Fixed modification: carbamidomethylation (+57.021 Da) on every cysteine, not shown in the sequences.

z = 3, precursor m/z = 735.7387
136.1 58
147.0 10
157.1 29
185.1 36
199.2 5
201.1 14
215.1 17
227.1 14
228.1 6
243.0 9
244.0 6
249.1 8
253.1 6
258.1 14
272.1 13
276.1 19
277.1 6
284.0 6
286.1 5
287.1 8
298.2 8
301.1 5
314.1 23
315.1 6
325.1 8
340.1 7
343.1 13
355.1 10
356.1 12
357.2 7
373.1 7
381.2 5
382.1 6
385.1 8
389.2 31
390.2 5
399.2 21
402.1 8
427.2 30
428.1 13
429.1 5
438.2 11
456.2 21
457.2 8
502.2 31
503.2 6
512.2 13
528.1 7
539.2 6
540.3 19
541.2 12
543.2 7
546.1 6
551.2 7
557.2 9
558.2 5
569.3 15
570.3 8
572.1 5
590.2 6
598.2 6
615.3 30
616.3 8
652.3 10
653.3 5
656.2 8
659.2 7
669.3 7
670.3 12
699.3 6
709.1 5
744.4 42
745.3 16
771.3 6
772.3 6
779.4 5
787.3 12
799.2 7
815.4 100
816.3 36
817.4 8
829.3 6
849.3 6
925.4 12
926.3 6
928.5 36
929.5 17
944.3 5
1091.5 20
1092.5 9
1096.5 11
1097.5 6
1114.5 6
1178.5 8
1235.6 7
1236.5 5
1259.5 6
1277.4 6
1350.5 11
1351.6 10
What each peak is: 147.0 is y1, 276.1 is y2, 389.2 is y3, 502.2 is y4, 615.3 is y5, 744.4 is y6, 815.4 is y7, 928.5 is y8, 1091.5 is y9, 1178.5 is y10, 1235.6 is y11, 1350.5 is y12, 185.1 is b2, 298.2 is b3, 399.2 is b4, 456.2 is b5, 569.3 is b6, 670.3 is b7, 1114.5 is b12, 1277.4 is b13, 258.1 is y2-18, 381.2 is b4-18, 438.2 is b5-18, 551.2 is b6-18, 652.3 is b7-18, 1096.5 is b12-18, 157.1 is a2, 136.1 is imm(Y), 390.2 is y3 13C, 457.2 is b5 13C, 503.2 is y4 13C, 616.3 is y5 13C, 653.3 is b7-18 13C, 745.3 is y6 13C, 816.3 is y7 13C, 929.5 is y8 13C, 1092.5 is y9 13C, 1236.5 is y11 13C, 1351.6 is y12 13C
Hits:
* ALITGITGQDGSYLAELLLEK (99%)
Modified residues: none
Chemical formula: C99H165N23O33
Calculated mass: 2204.1940 Da
Error: +0.1 ppm
Explained intensity: 59%
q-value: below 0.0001
Measured neutral mass: 2204.194 Da

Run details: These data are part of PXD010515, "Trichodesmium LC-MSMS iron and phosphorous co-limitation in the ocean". The specimen is from Trichodesmium erythraeum IMS101. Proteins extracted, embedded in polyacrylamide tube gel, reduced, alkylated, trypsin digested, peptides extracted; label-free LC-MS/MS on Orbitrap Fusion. Conditions of this sample: strain: IMS101. Digestion of the proteins employed trypsin. The mass spectrometer was Orbitrap Fusion. Fragment masses are of low resolution, good to about 0.5 m/z.